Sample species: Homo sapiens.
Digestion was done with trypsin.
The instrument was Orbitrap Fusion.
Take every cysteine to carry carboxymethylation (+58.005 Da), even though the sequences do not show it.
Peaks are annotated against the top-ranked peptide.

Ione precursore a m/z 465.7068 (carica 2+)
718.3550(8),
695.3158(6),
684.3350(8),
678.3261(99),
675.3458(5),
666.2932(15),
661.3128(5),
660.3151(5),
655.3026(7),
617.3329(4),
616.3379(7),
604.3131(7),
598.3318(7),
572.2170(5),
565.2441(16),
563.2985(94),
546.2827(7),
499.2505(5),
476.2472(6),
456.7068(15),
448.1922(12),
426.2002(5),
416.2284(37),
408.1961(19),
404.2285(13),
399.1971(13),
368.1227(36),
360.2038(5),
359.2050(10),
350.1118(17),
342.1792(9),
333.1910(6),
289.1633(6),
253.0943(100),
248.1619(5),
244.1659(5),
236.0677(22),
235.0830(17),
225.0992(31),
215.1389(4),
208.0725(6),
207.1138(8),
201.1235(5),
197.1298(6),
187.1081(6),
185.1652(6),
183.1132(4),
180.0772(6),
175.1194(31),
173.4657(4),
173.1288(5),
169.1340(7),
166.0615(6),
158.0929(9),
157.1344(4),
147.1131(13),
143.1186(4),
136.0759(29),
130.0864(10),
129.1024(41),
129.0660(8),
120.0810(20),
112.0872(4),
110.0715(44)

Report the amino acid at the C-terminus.
R, arginine.

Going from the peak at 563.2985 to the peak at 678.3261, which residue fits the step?
The spacing of 115.0276 matches aspartate (D), whose residue mass is 115.0269.

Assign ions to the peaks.
y1 +R = 175.1194 | y3 +PS = 359.2050 | y4 +G = 416.2284 | y5 +F = 563.2985 | y6 +D = 678.3261 | y7++ +H = 408.1961 | b2 +DH = 253.0943 | b3 +D = 368.1227 | b5 +FG = 572.2170 | y1-NH3 = 158.0929 | y3-NH3 = 342.1792 | y4-NH3 = 399.1971 | y6-H2O = 660.3151 | b2-H2O = 235.0830 | b3-H2O = 350.1118 | a2 = 225.0992 | precursor-H2O++ = 456.7068 | Imm-H = 110.0715 | Imm-R-NH3 = 112.0872 | Imm-F = 120.0810

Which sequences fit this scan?
DHDFGPSR
Confidence: 99%

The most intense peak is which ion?
The signal at m/z 253.0943 corresponds to b2, namely the first 2 residues (DH), charge 1+.